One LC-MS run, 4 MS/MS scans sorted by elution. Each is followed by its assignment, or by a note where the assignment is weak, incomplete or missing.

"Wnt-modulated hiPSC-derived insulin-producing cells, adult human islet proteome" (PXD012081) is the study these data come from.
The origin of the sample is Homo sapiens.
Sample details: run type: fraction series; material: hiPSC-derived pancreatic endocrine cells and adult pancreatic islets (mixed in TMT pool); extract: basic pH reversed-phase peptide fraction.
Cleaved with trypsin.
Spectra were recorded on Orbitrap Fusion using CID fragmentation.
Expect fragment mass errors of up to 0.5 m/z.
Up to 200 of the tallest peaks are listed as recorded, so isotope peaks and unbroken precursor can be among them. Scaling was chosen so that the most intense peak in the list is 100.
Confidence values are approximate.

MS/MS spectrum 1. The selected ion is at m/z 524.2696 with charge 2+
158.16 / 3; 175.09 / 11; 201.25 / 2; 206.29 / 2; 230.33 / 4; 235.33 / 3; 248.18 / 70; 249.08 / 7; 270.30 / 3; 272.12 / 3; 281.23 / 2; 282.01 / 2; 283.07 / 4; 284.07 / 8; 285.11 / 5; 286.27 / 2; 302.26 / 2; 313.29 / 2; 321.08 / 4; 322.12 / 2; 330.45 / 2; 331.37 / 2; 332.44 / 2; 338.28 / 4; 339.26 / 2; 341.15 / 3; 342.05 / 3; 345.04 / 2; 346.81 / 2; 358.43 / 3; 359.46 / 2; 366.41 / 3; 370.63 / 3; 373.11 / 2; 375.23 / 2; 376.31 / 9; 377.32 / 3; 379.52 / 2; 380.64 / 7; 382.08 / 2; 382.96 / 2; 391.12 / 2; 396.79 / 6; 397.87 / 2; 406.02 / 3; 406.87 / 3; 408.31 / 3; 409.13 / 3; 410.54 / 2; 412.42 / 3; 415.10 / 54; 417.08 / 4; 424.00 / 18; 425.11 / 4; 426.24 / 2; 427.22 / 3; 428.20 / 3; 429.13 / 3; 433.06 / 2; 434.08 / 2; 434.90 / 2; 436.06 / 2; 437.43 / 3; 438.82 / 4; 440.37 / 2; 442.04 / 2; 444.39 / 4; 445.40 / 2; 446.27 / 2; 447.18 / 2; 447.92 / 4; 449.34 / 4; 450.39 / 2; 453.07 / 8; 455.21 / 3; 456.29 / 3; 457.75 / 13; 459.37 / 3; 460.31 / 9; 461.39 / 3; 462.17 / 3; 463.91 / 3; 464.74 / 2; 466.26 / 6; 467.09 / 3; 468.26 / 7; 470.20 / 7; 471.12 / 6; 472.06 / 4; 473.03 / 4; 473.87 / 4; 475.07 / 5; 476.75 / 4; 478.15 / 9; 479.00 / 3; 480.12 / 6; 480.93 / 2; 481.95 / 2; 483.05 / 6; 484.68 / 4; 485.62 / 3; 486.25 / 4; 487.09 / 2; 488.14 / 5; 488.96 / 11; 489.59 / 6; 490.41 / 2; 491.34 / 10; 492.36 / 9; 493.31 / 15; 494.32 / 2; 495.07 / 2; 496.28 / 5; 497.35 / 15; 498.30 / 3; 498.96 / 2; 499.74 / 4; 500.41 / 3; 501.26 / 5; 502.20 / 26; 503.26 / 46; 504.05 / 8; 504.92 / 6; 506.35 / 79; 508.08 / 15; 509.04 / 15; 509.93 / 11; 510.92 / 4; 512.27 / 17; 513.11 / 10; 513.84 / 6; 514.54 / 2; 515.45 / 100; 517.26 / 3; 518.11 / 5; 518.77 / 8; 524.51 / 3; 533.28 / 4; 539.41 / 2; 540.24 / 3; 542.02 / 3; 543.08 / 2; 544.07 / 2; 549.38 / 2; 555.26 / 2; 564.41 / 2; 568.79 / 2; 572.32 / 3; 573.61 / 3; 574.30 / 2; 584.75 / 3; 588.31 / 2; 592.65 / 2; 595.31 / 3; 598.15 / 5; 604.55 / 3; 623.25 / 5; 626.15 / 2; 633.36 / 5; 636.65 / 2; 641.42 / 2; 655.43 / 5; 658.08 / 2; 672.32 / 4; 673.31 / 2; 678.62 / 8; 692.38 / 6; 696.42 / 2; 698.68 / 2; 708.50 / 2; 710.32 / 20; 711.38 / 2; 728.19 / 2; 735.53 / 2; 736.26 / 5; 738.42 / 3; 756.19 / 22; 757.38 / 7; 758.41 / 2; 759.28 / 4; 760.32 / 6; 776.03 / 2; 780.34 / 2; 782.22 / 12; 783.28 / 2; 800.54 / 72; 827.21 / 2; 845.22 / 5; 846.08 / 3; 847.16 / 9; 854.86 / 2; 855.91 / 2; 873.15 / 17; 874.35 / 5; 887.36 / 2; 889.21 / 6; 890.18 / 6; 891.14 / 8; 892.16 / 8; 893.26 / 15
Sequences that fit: unassigned

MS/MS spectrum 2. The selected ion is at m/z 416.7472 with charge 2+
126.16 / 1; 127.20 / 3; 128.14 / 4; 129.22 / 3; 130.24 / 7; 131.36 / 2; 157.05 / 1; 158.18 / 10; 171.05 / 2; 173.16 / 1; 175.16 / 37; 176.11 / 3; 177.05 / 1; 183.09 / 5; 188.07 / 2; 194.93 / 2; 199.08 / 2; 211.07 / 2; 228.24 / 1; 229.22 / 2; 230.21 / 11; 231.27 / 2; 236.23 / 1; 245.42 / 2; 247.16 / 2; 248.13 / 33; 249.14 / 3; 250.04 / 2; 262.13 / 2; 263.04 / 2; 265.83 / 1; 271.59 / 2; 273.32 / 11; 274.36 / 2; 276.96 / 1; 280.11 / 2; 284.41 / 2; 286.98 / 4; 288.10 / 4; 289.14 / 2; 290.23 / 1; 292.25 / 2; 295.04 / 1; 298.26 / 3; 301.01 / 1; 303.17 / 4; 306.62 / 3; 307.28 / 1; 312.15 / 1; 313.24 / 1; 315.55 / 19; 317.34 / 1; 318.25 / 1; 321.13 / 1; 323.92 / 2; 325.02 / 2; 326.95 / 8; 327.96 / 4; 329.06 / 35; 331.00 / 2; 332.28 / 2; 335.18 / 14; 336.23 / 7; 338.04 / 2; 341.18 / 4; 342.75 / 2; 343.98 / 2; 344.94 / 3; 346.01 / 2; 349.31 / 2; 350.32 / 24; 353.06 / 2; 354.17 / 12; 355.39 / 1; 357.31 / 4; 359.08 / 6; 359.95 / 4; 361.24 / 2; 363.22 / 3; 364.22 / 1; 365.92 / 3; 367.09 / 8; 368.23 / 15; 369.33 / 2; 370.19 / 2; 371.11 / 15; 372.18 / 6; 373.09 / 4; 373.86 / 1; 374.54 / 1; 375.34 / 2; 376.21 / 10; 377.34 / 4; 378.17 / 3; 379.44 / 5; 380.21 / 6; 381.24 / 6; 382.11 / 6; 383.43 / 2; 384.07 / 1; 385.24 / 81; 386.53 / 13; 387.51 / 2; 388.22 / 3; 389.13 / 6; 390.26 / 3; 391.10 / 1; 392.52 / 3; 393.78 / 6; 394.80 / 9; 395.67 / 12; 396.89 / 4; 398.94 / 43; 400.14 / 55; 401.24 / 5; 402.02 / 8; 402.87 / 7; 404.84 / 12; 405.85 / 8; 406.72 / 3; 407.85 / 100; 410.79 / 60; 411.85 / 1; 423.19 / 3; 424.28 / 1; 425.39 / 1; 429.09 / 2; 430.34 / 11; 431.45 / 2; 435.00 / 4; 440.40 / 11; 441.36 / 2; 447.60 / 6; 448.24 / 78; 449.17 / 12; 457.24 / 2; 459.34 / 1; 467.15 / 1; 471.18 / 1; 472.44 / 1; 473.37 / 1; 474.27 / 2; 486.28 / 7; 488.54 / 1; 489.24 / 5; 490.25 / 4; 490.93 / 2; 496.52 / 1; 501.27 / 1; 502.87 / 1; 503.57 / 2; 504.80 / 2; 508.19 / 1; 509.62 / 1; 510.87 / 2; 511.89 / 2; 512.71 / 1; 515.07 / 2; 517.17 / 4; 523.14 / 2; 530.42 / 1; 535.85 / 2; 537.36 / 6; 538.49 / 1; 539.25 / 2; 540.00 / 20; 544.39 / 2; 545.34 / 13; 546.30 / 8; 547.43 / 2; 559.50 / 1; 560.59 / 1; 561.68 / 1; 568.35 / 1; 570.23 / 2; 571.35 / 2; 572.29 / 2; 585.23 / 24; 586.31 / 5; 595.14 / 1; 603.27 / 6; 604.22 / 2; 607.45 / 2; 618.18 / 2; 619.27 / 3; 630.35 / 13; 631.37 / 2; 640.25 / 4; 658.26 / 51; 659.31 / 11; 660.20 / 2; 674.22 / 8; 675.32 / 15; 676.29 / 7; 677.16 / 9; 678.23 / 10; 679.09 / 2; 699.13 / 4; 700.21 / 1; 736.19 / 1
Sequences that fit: no reliable match

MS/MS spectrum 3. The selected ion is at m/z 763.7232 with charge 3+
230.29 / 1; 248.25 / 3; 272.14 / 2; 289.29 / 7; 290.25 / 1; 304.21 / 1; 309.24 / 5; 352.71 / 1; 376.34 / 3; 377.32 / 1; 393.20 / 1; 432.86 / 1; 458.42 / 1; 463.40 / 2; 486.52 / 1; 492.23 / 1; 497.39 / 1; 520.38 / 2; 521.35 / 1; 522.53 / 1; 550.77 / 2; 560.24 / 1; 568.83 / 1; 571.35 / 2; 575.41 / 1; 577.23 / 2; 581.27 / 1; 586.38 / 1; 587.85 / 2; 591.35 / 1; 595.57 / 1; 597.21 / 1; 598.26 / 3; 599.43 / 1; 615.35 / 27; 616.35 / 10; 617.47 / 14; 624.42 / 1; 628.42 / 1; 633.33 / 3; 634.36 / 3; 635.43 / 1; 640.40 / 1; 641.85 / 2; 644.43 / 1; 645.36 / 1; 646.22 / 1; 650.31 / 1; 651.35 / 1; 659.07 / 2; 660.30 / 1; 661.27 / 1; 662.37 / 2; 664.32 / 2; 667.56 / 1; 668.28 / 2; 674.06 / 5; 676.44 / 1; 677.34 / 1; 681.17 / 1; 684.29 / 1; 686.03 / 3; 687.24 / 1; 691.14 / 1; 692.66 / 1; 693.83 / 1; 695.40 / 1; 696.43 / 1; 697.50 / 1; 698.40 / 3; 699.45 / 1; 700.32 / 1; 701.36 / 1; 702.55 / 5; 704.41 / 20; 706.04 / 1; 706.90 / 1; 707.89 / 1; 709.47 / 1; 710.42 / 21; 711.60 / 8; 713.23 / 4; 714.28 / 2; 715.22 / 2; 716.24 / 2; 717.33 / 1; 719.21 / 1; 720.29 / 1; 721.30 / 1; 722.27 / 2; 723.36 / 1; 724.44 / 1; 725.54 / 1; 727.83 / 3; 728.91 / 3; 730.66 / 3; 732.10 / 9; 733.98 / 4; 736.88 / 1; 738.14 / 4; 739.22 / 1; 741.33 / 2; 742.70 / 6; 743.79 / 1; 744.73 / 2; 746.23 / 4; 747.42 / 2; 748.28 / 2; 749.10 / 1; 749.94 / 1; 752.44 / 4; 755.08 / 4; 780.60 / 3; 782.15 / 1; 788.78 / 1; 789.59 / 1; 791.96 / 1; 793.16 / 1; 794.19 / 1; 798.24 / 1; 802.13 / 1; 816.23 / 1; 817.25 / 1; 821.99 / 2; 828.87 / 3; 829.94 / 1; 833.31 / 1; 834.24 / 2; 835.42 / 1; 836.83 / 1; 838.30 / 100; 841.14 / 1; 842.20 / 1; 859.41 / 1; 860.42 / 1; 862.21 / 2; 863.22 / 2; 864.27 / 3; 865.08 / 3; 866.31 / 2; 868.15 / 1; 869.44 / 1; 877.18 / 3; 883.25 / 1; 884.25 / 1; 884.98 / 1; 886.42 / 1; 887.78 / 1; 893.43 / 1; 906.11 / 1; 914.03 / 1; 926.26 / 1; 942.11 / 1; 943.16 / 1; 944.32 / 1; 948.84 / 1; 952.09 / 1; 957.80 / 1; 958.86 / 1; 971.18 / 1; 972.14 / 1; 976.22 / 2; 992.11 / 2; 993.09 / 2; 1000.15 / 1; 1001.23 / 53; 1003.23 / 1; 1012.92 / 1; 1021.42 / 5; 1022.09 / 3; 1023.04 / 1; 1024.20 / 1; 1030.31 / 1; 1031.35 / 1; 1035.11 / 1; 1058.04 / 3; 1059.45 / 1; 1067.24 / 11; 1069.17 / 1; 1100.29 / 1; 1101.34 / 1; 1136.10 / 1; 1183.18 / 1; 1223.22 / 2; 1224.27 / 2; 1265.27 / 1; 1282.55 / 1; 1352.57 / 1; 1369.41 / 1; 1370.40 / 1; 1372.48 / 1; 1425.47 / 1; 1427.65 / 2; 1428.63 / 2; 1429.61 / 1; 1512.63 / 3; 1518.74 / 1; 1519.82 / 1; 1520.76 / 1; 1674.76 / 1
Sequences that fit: unidentified

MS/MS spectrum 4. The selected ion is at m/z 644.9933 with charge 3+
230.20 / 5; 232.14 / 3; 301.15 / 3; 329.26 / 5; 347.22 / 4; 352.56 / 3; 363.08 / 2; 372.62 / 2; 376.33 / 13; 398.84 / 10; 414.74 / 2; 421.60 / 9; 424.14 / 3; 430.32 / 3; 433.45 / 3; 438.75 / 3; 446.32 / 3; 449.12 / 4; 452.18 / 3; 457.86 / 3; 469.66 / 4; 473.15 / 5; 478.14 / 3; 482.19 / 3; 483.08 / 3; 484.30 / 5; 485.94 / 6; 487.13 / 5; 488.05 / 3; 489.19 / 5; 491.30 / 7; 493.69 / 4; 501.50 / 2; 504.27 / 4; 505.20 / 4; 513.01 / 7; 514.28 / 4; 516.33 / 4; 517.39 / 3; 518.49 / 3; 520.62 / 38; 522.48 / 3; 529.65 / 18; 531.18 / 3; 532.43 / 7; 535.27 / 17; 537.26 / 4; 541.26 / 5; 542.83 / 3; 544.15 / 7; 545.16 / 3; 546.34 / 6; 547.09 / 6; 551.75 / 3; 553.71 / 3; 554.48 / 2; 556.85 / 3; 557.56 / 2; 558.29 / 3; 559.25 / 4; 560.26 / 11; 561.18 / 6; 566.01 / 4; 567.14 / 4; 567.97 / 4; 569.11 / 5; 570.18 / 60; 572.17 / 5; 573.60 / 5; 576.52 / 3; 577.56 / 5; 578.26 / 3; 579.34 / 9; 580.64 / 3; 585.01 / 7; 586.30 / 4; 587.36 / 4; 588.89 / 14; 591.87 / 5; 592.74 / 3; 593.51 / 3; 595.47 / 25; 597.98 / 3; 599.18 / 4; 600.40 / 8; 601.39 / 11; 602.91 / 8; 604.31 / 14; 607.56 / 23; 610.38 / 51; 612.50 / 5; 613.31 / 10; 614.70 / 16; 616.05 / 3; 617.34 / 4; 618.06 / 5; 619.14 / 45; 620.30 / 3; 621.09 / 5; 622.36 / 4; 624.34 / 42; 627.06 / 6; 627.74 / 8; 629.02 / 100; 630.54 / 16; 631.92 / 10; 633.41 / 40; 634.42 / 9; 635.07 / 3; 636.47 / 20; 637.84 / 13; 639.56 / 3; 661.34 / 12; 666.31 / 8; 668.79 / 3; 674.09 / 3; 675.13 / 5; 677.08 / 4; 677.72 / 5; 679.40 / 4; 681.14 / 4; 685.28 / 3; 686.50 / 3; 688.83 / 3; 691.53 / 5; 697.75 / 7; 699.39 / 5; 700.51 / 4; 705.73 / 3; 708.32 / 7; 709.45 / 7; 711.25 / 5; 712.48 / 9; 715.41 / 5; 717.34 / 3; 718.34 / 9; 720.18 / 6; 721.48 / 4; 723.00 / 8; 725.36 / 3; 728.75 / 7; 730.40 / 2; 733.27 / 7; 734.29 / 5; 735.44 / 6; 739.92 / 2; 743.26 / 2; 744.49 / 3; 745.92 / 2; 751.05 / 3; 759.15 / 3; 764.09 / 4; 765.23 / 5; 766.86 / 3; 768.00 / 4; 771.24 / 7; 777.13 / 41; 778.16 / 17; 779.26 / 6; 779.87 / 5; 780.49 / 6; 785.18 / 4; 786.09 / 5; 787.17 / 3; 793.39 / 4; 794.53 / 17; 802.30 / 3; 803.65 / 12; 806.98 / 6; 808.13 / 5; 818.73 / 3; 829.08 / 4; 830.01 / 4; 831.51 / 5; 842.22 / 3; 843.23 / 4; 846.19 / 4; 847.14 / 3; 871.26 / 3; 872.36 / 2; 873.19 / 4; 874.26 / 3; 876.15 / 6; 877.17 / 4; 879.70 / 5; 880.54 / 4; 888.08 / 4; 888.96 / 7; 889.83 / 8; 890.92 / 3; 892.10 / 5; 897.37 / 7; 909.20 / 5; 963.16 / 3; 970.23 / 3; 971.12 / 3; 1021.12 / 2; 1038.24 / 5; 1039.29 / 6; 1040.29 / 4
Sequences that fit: no confident match